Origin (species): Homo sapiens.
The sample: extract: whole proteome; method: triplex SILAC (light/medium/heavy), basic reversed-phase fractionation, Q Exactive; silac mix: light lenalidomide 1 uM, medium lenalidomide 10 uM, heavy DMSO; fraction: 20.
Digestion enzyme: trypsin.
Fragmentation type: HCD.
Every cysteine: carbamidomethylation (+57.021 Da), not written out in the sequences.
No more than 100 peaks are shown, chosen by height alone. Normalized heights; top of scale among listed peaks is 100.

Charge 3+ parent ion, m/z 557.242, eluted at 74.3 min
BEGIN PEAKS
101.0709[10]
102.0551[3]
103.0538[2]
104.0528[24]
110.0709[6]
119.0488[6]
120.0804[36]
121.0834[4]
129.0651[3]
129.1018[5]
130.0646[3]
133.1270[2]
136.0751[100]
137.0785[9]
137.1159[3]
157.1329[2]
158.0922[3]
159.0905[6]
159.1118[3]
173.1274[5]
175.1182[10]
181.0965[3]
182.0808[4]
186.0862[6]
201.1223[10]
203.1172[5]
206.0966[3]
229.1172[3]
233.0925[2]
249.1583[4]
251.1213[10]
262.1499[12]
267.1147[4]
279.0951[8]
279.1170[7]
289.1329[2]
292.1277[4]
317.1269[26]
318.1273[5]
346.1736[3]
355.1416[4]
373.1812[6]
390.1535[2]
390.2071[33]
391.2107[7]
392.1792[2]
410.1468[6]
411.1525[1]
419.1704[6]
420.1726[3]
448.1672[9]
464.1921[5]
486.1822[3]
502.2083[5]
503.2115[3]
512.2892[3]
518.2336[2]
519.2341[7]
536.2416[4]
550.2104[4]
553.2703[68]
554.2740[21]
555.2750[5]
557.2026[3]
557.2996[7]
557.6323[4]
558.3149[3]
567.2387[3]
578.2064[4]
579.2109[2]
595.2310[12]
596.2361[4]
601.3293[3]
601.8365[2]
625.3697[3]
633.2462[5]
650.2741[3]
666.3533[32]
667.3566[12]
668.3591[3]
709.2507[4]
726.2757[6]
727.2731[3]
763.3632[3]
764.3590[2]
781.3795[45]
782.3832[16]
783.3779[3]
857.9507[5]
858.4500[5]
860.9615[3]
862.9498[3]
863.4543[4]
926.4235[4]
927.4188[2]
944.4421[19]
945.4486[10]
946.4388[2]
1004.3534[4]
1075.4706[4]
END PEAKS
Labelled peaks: {"175.12": "y(1) +R", "262.15": "y(2) +S", "390.21": "y(3) +Q", "553.27": "y(4) +Y", "666.35": "y(5) +L", "781.38": "y(6) +D", "944.44": "y(7) +Y", "1075.47": "y(8) +M", "317.13": "b(3) +MGQ", "448.17": "b(4) +M", "595.23": "b(5) +F", "726.28": "b(6) +M", "1004.35": "b(8) +YD", "158.09": "y(1)-NH3", "373.18": "y(3)-NH3", "536.24": "y(4)-NH3", "763.36": "y(6)-H2O", "926.42": "y(7)-H2O", "578.21": "b(5)-NH3", "709.25": "b(6)-NH3", "289.13": "a(3)", "420.17": "a(4)", "567.24": "a(5)", "186.09": "internal GQ", "201.12": "internal DL-CO", "229.12": "internal DL", "251.12": "internal MF-CO", "279.10": "internal YD", "279.12": "internal MF", "292.13": "internal YQ", "392.18": "internal YDL", "464.19": "internal GQMF", "557.20": "internal FMYD", "101.07": "immonium Q", "104.05": "immonium M", "120.08": "immonium F", "136.08": "immonium Y", "121.08": "immonium F isotope", "137.08": "immonium Y isotope", "318.13": "b(3) isotope", "391.21": "y(3) isotope", "554.27": "y(4) isotope", "555.28": "y(4) 2nd isotope", "579.21": "b(5)-NH3 isotope", "596.24": "b(5) isotope", "667.36": "y(5) isotope", "668.36": "y(5) 2nd isotope", "727.27": "b(6) isotope", "782.38": "y(6) isotope", "927.42": "y(7)-H2O isotope", "945.45": "y(7) isotope"}
Suggested sequence: MGQMFMYDLYQSR
Probability: 99%
Mods: none; Molecular formula: C73H108N18O21S3; Matched intensity: 79%; From protein: Cleavage and polyadenylation specificity factor subunit 2 (CPSF2, Q9P2I0); Residues: 93-105; Species: Homo sapiens